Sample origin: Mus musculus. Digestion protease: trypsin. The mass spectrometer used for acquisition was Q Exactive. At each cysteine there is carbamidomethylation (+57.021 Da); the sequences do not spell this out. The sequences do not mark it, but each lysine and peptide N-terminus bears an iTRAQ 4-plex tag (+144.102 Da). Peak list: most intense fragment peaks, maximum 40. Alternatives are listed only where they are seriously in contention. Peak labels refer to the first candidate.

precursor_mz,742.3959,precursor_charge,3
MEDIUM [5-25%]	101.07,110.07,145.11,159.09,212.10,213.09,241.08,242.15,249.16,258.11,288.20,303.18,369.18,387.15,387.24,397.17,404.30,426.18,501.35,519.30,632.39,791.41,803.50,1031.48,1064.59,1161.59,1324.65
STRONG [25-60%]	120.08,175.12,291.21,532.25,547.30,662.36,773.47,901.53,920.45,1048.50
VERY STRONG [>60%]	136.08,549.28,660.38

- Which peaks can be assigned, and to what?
  101.07 immonium Q
120.08 immonium F
136.08 immonium Y
145.11 intact tag
175.12 y1
212.10 PN internal
242.15 LQ internal
258.11 QE internal
303.18 b2
387.15 QEE internal
519.30 a4
532.25 y4-NH3
547.30 b4
549.28 y4
632.39 a5
660.38 b5
662.36 y5
773.47 b6
791.41 y6
901.53 b7
920.45 y7
1031.48 y8-NH3
1048.50 y8
1064.59 b8
1161.59 y9
1324.65 y10

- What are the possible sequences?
  ASPFLLQYIQEEIPNYR [99%]

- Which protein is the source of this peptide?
  Phosphoribosyl pyrophosphate synthase-associated protein 1 (Prpsap1, Q9D0M1), residues 153 to 169.

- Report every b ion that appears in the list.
  b2, b4, b5, b6, b7 and b8.

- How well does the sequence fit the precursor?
  Theory gives m/z 742.3956; the error is then +0.4 ppm.

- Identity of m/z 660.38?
  Ion: b5. m/z: 660.38. Corresponds to the first 5 residues (ASPFL), charge 1+.